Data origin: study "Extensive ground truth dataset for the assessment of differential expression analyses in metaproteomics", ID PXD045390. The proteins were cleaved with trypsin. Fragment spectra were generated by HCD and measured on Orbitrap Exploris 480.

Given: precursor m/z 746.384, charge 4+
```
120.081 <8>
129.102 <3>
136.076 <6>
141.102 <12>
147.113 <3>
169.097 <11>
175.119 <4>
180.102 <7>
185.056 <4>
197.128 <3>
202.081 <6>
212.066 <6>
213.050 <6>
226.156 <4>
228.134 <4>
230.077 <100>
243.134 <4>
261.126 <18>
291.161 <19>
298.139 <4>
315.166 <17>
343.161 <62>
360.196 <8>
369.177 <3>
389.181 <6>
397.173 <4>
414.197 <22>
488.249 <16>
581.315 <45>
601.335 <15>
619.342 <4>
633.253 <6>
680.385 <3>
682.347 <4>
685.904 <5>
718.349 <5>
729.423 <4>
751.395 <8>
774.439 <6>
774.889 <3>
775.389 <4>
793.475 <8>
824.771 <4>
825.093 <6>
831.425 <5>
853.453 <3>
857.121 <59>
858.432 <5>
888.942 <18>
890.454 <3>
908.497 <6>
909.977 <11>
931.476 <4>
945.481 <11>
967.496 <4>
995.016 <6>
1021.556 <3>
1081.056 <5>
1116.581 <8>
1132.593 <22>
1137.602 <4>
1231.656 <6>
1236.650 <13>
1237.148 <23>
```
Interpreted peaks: 175.119 = y1 +R, 581.315 = y5, 291.161 = y5++, 680.385 = y6 +V, 793.475 = y7 +L, 908.497 = y8 +D, 909.977 = y16++, 967.496 = y17++ +D, 1081.056 = y19++ +NL, 1137.602 = y20++ +L, 1236.650 = y22++ +PT, 824.771 = y22+++, 857.121 = y23+++ +P, 230.077 = b2 +DN, 343.161 = b3 +I, 414.197 = b4 +A, 212.066 = b2-H2O, 213.050 = b2-NH3, 397.173 = b4-NH3, 202.081 = a2, 315.166 = a3, 141.102 = int. AP-CO, 169.097 = int. AP, 197.128 = int. VP, 228.134 = int. NI, 1237.148 = y22++ isotope
Candidate: DNIAPPTLNLDNPERETAIDLVPHTAR
Confidence: 0.99
Close rivals: none found
Elemental formula: C128H208N38O44
Calculated mass: 2981.5207 Da
Intensity explained: 64%
Bonds covered: 13 of 26
Protein: 3-oxoacyl-[acyl-carrier-protein] synthase 2 (fabF1, Q1MJ05)
Residues: 366-392
Observed mass: 2981.507 Da